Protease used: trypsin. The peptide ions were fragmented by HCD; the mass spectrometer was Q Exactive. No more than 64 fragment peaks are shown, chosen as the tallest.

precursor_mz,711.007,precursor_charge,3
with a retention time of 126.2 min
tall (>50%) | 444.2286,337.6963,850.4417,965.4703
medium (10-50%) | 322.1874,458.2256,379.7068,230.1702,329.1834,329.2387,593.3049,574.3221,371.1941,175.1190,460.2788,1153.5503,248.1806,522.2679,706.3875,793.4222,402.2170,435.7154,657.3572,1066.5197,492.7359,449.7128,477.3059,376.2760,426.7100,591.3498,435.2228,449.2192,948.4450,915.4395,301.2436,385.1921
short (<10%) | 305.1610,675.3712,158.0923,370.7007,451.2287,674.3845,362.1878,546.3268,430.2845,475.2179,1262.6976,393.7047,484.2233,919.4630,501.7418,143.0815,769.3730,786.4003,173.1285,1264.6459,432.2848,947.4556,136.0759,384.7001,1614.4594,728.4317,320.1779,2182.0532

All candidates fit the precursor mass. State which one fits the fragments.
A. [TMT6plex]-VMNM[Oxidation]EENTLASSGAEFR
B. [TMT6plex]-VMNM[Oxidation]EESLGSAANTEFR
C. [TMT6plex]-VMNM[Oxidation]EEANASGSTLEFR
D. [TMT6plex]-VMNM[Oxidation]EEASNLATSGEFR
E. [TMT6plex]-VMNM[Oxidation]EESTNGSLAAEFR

E. b and y ions matched in the spectrum: 7 for A, 6 for B, 6 for C, 6 for D and 11 for E.

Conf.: 99%
Peak labels: y1-NH3 at 158.0923, y1 at 175.1190, intact tag at 230.1702, a1 at 301.2436, y2-NH3 at 305.1610, y2 at 322.1874, GSLA internal at 329.1834, b1 at 329.2387, a2 at 432.2848, y3 at 451.2287, b2 at 460.2788, y4 at 522.2679, a3 at 546.3268, b3 at 574.3221, y5 at 593.3049, b4-CH4SO at 657.3572, y6 at 706.3875, b5-CH4SO at 786.4003, y7 at 793.4222, y8 at 850.4417, b6-CH4SO at 915.4395, y9-NH3 at 947.4556